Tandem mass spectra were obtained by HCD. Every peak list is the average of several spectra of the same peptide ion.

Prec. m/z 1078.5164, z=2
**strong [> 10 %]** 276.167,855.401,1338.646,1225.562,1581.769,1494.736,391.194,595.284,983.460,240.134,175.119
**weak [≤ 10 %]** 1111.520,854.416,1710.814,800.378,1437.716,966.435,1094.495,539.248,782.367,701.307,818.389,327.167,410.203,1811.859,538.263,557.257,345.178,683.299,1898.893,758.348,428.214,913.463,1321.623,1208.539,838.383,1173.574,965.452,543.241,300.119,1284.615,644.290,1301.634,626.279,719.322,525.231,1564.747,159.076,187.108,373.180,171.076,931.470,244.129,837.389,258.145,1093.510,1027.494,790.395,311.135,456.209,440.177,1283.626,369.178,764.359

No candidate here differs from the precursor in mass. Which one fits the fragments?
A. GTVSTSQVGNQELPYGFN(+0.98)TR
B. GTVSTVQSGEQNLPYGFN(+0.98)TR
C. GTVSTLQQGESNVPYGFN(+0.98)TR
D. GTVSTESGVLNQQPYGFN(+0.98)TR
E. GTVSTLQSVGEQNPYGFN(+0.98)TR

It's D: GTVSTESGVLNQQPYGFN(+0.98)TR. Matches (b and y ions) = 16 for A, 14 for B, 15 for C, 25 for D and 14 for E.

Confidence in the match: firm
Marked peaks: y2 276.167; y7 855.401; y11 1338.646; y10 1225.562; y14 1581.769; y13 1494.736; y3 391.194; y5 595.284; y8 983.460; b3-H2O 240.134; y1 175.119; y9 1111.520; y15 1710.814; b9-H2O 800.378; y12 1437.716; y8-NH3 966.435; y9-NH3 1094.495; b8-H2O 701.307; b9 818.389; b4-H2O 327.167; y16 1811.859; y4 538.263; b6-H2O 557.257; b4 345.178; y17 1898.893; y6 758.348; b5-H2O 428.214; b10-H2O 913.463; y11-NH3 1321.623; y10-NH3 1208.539; b12 1173.574; y8-H2O 965.452; b13-NH3 1284.615; b7-H2O 644.290; b13 1301.634; b8 719.322; y14-NH3 1564.747; b2 159.076; int(VS) 187.108; y3-H2O 373.180; b10 931.470; int(SGV) 244.129; y7-H2O 837.389; b3 258.145; y9-H2O 1093.510; a9 790.395; b13-H2O 1283.626